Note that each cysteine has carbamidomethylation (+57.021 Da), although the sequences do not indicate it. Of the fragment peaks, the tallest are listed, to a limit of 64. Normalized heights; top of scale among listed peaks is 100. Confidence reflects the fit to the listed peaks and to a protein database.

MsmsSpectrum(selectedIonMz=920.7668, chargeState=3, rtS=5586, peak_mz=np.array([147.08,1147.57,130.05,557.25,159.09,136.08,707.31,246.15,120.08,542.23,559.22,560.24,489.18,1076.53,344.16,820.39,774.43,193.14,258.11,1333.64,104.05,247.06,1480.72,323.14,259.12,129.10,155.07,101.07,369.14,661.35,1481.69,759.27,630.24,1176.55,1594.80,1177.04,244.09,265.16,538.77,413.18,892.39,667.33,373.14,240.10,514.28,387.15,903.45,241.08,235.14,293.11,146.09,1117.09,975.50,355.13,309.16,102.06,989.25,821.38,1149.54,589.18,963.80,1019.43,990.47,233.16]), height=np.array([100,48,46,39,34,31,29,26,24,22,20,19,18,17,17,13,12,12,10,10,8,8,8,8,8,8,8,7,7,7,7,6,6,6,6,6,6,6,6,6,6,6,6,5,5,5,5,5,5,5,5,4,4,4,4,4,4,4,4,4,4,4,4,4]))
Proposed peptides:
1) [Acetyl]-AMVSEFLKQAWFIENEEQEYVQ | 99%
PTMs: acetylation on the N-terminus
Formula: C126H182N28O40S
Bonds covered: 11 of 21
Source protein: Annexin A1 (ANXA1, P04083)
Location: 2-23
Neutral mass: 2759.279 Da
Stretches of unproven order: A1-V3, S4-E5, K8-Q9, I13-E19
Identified fragments: 101.07: imm. Q; 102.06: imm. E; 104.05: imm. M; 120.08: imm. F; 130.05: y1-NH3; 136.08: imm. Y; 147.08: y1; 159.09: imm. W; 240.10: internal-EQ-H2O; 244.09: internal-EN; 246.15: y2; 258.11: internal-EQ; 293.11: internal-EY; 344.16: b3; 355.13: internal-ENE-H2O; 369.14: internal-EEQ-H2O; 373.14: internal-ENE; 387.15: internal-EEQ; 413.18: b4-H2O; 514.28: internal-KQAW; 538.77: b9^2; 542.23: b5-H2O; 560.24: b5; 667.33: b11^2; 707.31: b6; 820.39: b7; 1076.53: b9; 1147.57: b10; 1176.55: b19^2; 1333.64: b11; 1480.72: b12

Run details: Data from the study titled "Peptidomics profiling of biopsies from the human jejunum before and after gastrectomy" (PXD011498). Species: Homo sapiens. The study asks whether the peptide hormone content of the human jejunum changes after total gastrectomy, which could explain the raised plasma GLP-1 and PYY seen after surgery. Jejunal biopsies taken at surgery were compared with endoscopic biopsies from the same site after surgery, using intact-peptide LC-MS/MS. Conditions of this sample: material: jejunum biopsy tissue; extract: peptides, guanidine HCl homogenate, acetonitrile precipitation, HLB solid phase extraction, reduced and alkylated. These are peptides measured without any protease digest. Data acquired on Q Exactive.